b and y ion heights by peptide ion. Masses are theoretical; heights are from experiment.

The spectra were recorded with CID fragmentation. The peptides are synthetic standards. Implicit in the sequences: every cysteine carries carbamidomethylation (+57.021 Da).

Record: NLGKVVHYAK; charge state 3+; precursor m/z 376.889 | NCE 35
228.134, 11 <b2+>
259.640, 4 <y4++>
285.156, 1 <b3+>
309.174, 3 <y5++>
358.708, 14 <y6++>
381.213, 1 <y3+>
422.756, 2 <y7++>
451.266, 100 <y8++>
456.259, 1 <b8++>
491.777, 5 <b9++>
507.808, 29 <y9++>
518.272, 5 <y4+>
617.341, 2 <y5+>
716.409, 3 <y6+>

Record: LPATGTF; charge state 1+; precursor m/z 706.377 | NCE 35
211.144, 4 <b2+>
267.134, 10 <y2+>
282.181, 25 <b3+>
324.155, 4 <y3+>
383.229, 40 <b4+>
425.203, 19 <y4+>
440.250, 38 <b5+>
496.240, 15 <y5+>
541.298, 100 <b6+>
593.293, 100 <y6+>

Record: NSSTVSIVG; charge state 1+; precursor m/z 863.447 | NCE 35
474.292, 3 <y5+>
489.230, 12 <b5+>
575.340, 7 <y6+>
576.262, 9 <b6+>
689.346, 47 <b7+>
788.415, 100 <b8+>

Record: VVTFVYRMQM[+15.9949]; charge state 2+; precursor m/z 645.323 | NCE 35
199.144, 5 <b2+>
294.112, 7 <y2+>
300.192, 9 <b3+>
422.196, 2 <y6++>
425.152, 21 <y3+>
447.260, 19 <b4+>
495.730, 3 <y7++>
498.770, 4 <b8++>
546.329, 97 <b5+>
562.800, 9 <b9++>
581.253, 43 <y4+>
595.788, 5 <y9++>
709.392, 16 <b6+>
744.317, 100 <y5+>
843.385, 45 <y6+>
865.493, 31 <b7+>
990.454, 25 <y7+>
996.534, 28 <b8+>
1091.501, 36 <y8+>
1124.592, 34 <b9+>

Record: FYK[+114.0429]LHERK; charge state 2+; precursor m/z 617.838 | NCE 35
285.161, 8 <y4++>
303.214, 44 <y2+>
311.139, 7 <b2+>
341.703, 3 <y5++>
432.257, 38 <y3+>
462.772, 86 <y6++>
466.735, 1 <b6++>
544.785, 100 <b7++>
553.277, 58 <b3+>
569.315, 71 <y4+>
666.361, 47 <b4+>
682.399, 77 <y5+>
803.420, 25 <b5+>
924.537, 37 <y6+>
932.462, 32 <b6+>
1087.601, 2 <y7+>
1088.564, 11 <b7+>

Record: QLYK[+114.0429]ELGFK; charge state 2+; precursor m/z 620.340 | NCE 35
242.150, 8 <b2+>
294.181, 20 <y2+>
297.168, 1 <y5++>
351.203, 78 <y3+>
405.213, 9 <b3+>
418.237, 22 <y6++>
445.243, 2 <b6++>
464.287, 54 <y4+>
473.753, 2 <b7++>
499.769, 100 <y7++>
547.287, 2 <b8++>
556.311, 10 <y8++>
593.329, 88 <y5+>
647.351, 3 <b4+>
776.394, 5 <b5+>
835.467, 39 <y6+>
889.478, 7 <b6+>
946.499, 4 <b7+>
998.531, 46 <y7+>
1093.568, 11 <b8+>
1111.615, 3 <y8+>

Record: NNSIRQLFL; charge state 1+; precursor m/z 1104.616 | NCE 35
316.125, 1 <b3+>
429.209, 2 <b4+>
520.313, 3 <y4+>
585.310, 63 <b5+>
676.414, 17 <y5+>
713.369, 22 <b6+>
789.498, 26 <y6+>
826.453, 27 <b7+>
876.530, 24 <y7+>
973.521, 100 <b8+>
990.573, 21 <y8+>

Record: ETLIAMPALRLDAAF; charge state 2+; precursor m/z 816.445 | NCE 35
237.123, 2 <y2+>
308.160, 3 <y3+>
344.182, 5 <b3+>
423.187, 2 <y4+>
438.751, 8 <y8++>
457.266, 8 <b4+>
528.303, 14 <b5+>
536.271, 5 <y5+>
552.797, 2 <y10++>
588.316, 2 <y11++>
605.355, 2 <b11++>
644.858, 2 <y12++>
659.343, 39 <b6+>
662.868, 4 <b12++>
692.373, 19 <y6+>
698.387, 28 <b13++>
701.400, 5 <y13++>
733.905, 100 <b14++>
751.924, 3 <y14++>
756.396, 2 <b7+>
805.457, 5 <y7+>
827.433, 2 <b8+>
876.494, 1 <y8+>
940.517, 5 <b9+>
973.547, 99 <y9+>
1096.618, 9 <b10+>
1104.587, 28 <y10+>
1175.624, 25 <y11+>
1209.702, 7 <b11+>
1288.708, 7 <y12+>
1324.729, 8 <b12+>
1395.766, 3 <b13+>
1466.804, 1 <b14+>

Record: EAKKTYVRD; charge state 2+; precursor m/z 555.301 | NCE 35
290.146, 6 <y2+>
329.182, 6 <b3+>
389.214, 8 <y3+>
391.214, 12 <y6++>
455.261, 42 <y7++>
457.277, 7 <b4+>
488.782, 100 <b8++>
490.780, 53 <y8++>
653.325, 76 <y5+>
721.388, 2 <b6+>
781.420, 61 <y6+>
820.456, 1 <b7+>
909.515, 4 <y7+>

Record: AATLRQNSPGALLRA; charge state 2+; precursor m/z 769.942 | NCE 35
359.240, 2 <y3+>
472.324, 3 <y4+>
513.314, 6 <b5+>
534.283, 2 <b11++>
543.361, 1 <y5+>
590.825, 4 <b12++>
591.839, 2 <y11++>
600.383, 1 <y6+>
641.373, 2 <b6+>
648.381, 3 <y12++>
697.436, 16 <y7+>
698.905, 5 <y13++>
725.418, 14 <b14++>
734.423, 100 <y14++>
755.416, 7 <b7+>
784.468, 7 <y8+>
842.448, 9 <b8+>
898.510, 9 <y9+>
996.522, 2 <b10+>
1026.569, 16 <y10+>
1067.559, 7 <b11+>
1180.643, 7 <b12+>
1293.727, 4 <b13+>

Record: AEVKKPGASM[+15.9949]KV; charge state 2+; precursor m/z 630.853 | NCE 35
201.087, 8 <b2+>
246.181, 3 <y2+>
300.155, 8 <b3+>
355.713, 5 <b7++>
428.250, 3 <b4+>
480.249, 3 <y4+>
481.279, 11 <y9++>
530.813, 100 <y10++>
556.345, 27 <b5+>
572.313, 78 <b11++>
595.334, 24 <y11++>
608.307, 5 <y6+>
705.360, 84 <y7+>
781.457, 5 <b8+>
833.455, 32 <y8+>
868.489, 3 <b9+>
961.550, 8 <y9+>
1015.524, 5 <b10+>

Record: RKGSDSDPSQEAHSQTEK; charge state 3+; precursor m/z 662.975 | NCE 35
365.180, 3 <y6++>
373.675, 2 <b7++>
377.203, 2 <y3+>
465.717, 2 <b9++>
505.262, 2 <y4+>
529.249, 4 <y9++>
544.284, 8 <b5+>
572.765, 2 <y10++>
592.294, 13 <y5+>
594.268, 7 <b11++>
621.291, 100 <y11++>
629.787, 8 <b12++>
631.316, 3 <b6+>
698.316, 8 <b13++>
722.321, 5 <y13++>
729.353, 17 <y6+>
741.832, 3 <b14++>
746.343, 81 <b7+>
800.390, 10 <y7+>
805.861, 3 <b15++>
843.396, 1 <b8+>
856.385, 3 <b16++>
915.909, 2 <y17++>
920.906, 13 <b17++>
929.432, 9 <y8+>
930.428, 7 <b9+>
1057.491, 2 <y9+>
1058.486, 2 <b10+>
1241.576, 1 <y11+>
1258.566, 1 <b12+>

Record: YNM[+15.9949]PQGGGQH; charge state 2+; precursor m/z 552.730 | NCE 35
278.114, 37 <b2+>
341.157, 2 <y3+>
398.178, 8 <y4+>
414.177, 34 <y8++>
425.149, 33 <b3+>
455.200, 19 <y5+>
471.198, 7 <y9++>
522.202, 1 <b4+>
583.258, 3 <y6+>
650.260, 5 <b5+>
680.311, 100 <y7+>
707.282, 1 <b6+>
764.303, 2 <b7+>
827.346, 15 <y8+>
949.383, 1 <b9+>